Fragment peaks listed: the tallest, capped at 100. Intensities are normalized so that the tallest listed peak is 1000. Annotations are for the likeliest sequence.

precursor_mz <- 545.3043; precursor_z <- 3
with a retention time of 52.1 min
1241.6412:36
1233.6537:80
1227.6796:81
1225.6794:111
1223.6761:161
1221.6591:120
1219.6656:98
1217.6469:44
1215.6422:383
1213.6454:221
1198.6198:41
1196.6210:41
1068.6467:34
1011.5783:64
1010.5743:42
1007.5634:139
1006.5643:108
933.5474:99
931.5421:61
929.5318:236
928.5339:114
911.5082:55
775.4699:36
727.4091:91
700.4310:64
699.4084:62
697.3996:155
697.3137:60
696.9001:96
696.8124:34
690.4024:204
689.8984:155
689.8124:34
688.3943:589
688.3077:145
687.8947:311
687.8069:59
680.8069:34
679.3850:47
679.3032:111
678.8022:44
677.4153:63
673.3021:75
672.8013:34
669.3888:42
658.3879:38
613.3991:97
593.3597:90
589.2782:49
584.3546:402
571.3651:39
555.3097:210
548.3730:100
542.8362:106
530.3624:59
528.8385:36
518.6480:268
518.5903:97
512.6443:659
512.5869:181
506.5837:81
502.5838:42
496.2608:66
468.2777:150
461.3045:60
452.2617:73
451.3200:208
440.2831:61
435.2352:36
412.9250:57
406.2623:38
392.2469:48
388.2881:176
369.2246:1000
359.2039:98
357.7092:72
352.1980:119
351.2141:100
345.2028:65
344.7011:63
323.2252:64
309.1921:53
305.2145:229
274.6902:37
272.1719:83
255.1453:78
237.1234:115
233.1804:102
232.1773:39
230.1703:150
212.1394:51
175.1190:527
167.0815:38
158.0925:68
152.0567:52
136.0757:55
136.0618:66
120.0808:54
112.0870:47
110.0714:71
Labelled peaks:
y1 +R: 175.1190
y2 +P: 272.1719
y3 +P: 369.2246
b1 +[+304.2071]-Y: 468.2777
b2 +S: 555.3097
b4(2+) +PK[+304.2071]: 542.8362
y1-17: 158.0925
y2-17: 255.1453
y3-18: 351.2141
y3-17: 352.1980
y4-98: 452.2617
y7-98: 1068.6467
b5-98(2+): 584.3546
a1: 440.2831
parent-98(3+): 512.6443
imm R-17: 112.0870
imm Y: 136.0757
whole tag: 305.2145
Shortlist: {"[+304.2071]-YSPK[+304.2071]T[+79.9663]PPR": "99%"}
PTMs: a TMTpro tag on the N-terminus, a TMTpro tag on K4 and phosphorylation on T5; Precursor mass error: +1.5 ppm; Share of listed intensity explained: 34%; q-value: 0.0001; Residues whose order the peaks leave open: P3-K4

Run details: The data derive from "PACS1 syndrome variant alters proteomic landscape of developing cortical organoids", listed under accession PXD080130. Sample: Homo sapiens. Experimental condition: material: cortical organoids. For digestion, trypsin was used. Fragmentation was carried out by HCD, with Orbitrap Fusion Lumos as the instrument.